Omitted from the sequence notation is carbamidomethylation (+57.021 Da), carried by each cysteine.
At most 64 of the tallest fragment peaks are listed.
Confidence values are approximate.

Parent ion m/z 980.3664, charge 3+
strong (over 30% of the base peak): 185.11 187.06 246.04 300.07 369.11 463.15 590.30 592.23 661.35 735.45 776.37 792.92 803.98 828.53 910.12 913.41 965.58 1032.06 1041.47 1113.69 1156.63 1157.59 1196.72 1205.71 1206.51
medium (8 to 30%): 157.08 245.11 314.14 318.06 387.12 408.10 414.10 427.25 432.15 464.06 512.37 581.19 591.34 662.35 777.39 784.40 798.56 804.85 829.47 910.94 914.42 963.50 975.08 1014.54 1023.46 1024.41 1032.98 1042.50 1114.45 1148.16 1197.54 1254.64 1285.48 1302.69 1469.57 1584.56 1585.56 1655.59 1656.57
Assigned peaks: 185.11 y1 +R[Label:13C(6)15N(4)] | 314.14 y2 +E | 427.25 y3 +L | 590.30 y4 +Y | 661.35 y5 +A | 776.37 y6 +D | 913.41 y7 +H | 1041.47 y8 +Q | 1156.63 y9 +D | 1285.48 y10 +E | 784.40 y12(2+) +S[Phospho]D | 1254.64 y20(2+) | 187.06 b2 +EG | 318.06 b3 +M | 432.15 b4 +N | 1024.41 y8-NH3 | 1469.57 y12-H3PO4 | 735.45 y12-H3PO4(2+) | 1584.56 y13-H3PO4 | 792.92 y13-H3PO4(2+) | 1655.59 y14-H3PO4 | 828.53 y14-H3PO4(2+) | 910.12 y15-H3PO4(2+) | 1032.06 y17-H3PO4(2+) | 1113.69 y18-H3PO4(2+) | 1302.69 y21-H2O(2+) | 300.07 b3-H2O | 414.10 b4-H2O | 1205.71 y20-H3PO4(2+) or y19(2+) | 662.35 y5 isotope | 777.39 y6 isotope | 914.42 y7 isotope | 1042.50 y8 isotope | 1585.56 y13-H3PO4 isotope | 1656.57 y14-H3PO4 isotope
Top hit: EGMNPSYDEYADS[Phospho]DEDQHDAYLER[Label:13C(6)15N(4)] (very strong, 99%)
Elemental formula: C112[13C]6H166N27[15N]4O53PS
Error: -0.5 ppm
Share of listed intensity explained: 62%
Taxon: Homo sapiens
Order not shown by the fragments: E1-G2, P5-D12, S13-D14

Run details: Origin (species): Homo sapiens. Data were collected on Orbitrap Fusion. Expect fragment mass errors of up to 0.5 m/z.